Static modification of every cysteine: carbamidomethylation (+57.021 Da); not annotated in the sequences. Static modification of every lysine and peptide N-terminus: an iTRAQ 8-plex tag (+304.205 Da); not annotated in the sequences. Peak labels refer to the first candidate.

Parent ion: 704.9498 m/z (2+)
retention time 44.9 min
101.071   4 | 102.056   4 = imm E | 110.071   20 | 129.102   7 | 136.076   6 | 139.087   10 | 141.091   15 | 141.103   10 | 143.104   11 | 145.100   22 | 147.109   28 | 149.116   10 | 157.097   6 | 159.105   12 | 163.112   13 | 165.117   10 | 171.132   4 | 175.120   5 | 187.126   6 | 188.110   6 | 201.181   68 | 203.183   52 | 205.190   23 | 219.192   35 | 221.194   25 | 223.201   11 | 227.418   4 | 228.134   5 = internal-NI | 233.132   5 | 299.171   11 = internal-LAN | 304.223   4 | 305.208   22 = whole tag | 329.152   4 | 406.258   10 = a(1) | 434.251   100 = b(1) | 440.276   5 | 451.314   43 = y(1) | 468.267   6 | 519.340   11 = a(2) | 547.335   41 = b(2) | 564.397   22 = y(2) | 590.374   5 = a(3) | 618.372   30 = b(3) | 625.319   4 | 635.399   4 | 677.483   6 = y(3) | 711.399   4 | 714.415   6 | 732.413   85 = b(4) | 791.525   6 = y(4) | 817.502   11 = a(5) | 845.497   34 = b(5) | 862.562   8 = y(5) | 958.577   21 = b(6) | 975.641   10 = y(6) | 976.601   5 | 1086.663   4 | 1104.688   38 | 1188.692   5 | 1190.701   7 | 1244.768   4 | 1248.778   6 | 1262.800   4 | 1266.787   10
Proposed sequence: ELANILK
Match confidence: probable
Mods: only the fixed ones
Elemental formula: C50[13C]14H113N15[15N]2O17
Monoisotopic mass: 1407.8911 Da
Explained intensity: 47%
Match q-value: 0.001

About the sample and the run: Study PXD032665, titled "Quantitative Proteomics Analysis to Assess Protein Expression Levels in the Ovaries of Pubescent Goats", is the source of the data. Species: Capra hircus. Peptides were generated by digestion with trypsin. These spectra were measured on Q Exactive HF.